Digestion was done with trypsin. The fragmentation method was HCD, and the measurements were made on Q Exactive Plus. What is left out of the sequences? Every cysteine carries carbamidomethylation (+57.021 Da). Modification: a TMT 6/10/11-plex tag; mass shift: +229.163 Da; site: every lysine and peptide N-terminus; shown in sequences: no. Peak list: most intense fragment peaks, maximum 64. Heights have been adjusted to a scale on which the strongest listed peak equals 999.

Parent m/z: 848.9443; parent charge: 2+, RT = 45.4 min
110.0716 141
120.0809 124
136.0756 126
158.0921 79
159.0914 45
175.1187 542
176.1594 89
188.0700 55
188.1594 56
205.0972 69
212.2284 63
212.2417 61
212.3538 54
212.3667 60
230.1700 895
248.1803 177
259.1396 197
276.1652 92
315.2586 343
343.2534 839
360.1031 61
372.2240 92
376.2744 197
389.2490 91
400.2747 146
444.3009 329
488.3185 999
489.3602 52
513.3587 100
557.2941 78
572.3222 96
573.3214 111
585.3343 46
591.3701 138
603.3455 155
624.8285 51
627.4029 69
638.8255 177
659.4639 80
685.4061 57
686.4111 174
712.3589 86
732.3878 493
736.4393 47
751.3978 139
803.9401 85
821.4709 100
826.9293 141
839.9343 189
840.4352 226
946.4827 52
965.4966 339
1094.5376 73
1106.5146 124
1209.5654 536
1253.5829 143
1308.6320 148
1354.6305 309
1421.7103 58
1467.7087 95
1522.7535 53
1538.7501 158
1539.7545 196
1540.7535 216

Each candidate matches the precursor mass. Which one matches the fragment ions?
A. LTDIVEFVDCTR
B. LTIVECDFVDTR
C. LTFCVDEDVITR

The answer is C, LTFCVDEDVITR.

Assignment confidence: confident, 99%
Peaks accounted for: y1 at 175.1187, y2 at 276.1652, y3 at 389.2490, y4 at 488.3185, y5 at 603.3455, y6 at 732.3878, y8 at 946.4827, y9 at 1106.5146, y10 at 1253.5829, y11 at 1354.6305, b1 at 343.2534, b2 at 444.3009, b3 at 591.3701, b4 at 751.3978, b6 at 965.4966, b7 at 1094.5376, b8 at 1209.5654, b9 at 1308.6320, b10 at 1421.7103, b11 at 1522.7535, y1-NH3 at 158.0921, y2-NH3 at 259.1396, y3-NH3 at 372.2240, y5-H2O at 585.3343, a1 at 315.2586, precursor-H2O^2 at 839.9343, precursor-NH3^2 at 840.4352, internal-DED at 360.1031, immonium F at 120.0809, cleaved tag at 230.1700